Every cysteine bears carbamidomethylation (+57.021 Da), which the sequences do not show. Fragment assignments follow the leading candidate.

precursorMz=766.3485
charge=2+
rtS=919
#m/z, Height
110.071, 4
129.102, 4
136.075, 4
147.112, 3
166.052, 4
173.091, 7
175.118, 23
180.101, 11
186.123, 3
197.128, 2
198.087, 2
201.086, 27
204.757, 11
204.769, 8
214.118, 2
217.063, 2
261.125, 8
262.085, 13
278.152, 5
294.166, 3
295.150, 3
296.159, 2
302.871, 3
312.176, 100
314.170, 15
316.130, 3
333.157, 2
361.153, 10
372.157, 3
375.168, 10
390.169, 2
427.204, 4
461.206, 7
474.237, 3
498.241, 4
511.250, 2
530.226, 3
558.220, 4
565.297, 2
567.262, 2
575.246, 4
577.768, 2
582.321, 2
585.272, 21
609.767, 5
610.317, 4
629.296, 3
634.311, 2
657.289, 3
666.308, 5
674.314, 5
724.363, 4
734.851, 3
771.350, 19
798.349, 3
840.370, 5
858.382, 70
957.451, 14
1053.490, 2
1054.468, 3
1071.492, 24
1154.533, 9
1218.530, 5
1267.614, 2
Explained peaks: y1 175.118; y2 312.176; y3 427.204; y4 498.241; y5 585.272; y6 771.350; y7 858.382; y8 957.451; y9 1071.492; y10 1218.530; y10^2 609.767; y11^2 666.308; b2 201.086; b3 314.170; b4 461.206; b5 575.246; b6 674.314; y2-H2O 294.166; y2-NH3 295.150; y5-H2O 567.262; y7-H2O 840.370; y9-H2O 1053.490; y9-NH3 1054.468; y10-CH4SO 1154.533; y10-CH4SO^2 577.768; y11-CH4SO 1267.614; y11-CH4SO^2 634.311; b3-H2O 296.159; b5-CH4SO 511.250; b5-NH3 558.220; b6-CH4SO 610.317; b6-NH3 657.289; a2 173.091; int(NV-CO) 186.123; int(NV) 214.118; int(IM[Oxidation]) 261.125; int(M[Oxidation]N) 262.085; int(M[Oxidation]NV) 361.153; int(IM[Oxidation]N) 375.168; int(Q[Deamidated]IM[Oxidation]) 390.169; int(IM[Oxidation]NV) 474.237; Imm-H 110.071
Assignment: AQ[Deamidated]IM[Oxidation]NVSWSADHR
Estimated confidence: 98%
Close rivals: none in contention
Modifications: deamidation on Q2 and oxidation on M4
Formula: C64H98N20O22S
Calculated mass: 1530.6885 Da
Intensity explained: 84%
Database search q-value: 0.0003
Protein match: Lipoamide acyltransferase component of branched-chain alpha-keto acid dehydrogenase complex, mitochondrial (Dbt, P53395)
Protein's organism: Mus musculus
Precursor neutral mass: 1530.682 Da
Residues the ladder does not order: A1-Q2

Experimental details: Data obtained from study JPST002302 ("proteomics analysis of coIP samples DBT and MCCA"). This sample is of Mus musculus origin. Conditions of this sample: genotype: wild type; treatment: anti-DBT antibody pull-down. Digestion of the proteins employed trypsin. Spectra from Q Exactive, fragmentation method HCD.